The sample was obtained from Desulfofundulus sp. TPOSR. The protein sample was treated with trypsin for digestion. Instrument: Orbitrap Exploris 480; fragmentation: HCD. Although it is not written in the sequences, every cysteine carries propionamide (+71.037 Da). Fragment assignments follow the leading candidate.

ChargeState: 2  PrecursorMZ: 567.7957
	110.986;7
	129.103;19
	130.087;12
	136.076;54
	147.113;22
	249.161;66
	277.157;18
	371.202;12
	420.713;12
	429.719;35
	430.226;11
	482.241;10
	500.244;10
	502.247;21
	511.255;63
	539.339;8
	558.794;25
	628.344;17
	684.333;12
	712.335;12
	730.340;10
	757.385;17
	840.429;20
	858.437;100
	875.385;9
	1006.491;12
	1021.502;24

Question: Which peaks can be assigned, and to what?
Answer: y1 +K (147.113), y3 +SH (371.202), y4 +E (500.244), y5 +K (628.344), y6 +E (757.385), y7 +T (858.437), y7^2 (429.719), y8 +Y (1021.502), y8^2 (511.255), b2 +IY (277.157), y1-H2O (129.103), y1-NH3 (130.087), y4-H2O (482.241), y7-H2O (840.429), y7-H2O^2 (420.713), y8-H2O^2 (502.247), a2 (249.161), precursor-H2O^2 (558.794), Y immonium (136.076)

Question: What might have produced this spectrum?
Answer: IYTEKESHK
ID confidence: 99%

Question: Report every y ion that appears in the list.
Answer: y1, y3, y4, y5, y6, y7 and y8.